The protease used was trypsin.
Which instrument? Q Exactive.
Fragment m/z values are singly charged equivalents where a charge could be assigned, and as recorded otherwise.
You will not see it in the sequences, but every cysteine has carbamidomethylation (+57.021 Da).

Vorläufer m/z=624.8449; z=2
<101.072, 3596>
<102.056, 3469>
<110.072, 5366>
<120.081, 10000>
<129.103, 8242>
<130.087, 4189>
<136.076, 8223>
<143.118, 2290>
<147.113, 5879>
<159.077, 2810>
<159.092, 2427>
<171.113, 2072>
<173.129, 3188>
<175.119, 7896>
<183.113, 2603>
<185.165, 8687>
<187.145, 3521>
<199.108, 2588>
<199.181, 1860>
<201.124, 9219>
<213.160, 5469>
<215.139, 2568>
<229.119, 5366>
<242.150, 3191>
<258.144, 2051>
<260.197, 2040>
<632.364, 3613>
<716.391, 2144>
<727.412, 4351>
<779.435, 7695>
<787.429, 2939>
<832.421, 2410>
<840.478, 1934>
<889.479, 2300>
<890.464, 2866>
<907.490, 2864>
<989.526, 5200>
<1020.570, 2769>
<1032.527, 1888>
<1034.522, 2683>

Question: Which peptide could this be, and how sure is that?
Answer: EVIQFASDIVK, confident

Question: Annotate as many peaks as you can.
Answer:
101.072	imm Q
102.056	a1
120.081	imm F
129.103	y1-H2O
130.087	y1-NH3
147.113	y1
201.124	a2
229.119	b2
632.364	y6
779.435	y7
889.479	y8-H2O
890.464	y8-NH3
907.490	y8
1020.570	y9

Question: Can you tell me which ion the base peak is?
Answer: m/z 120.081 is labelled imm F, which refers to the immonium ion of phenylalanine.

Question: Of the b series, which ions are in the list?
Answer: b2.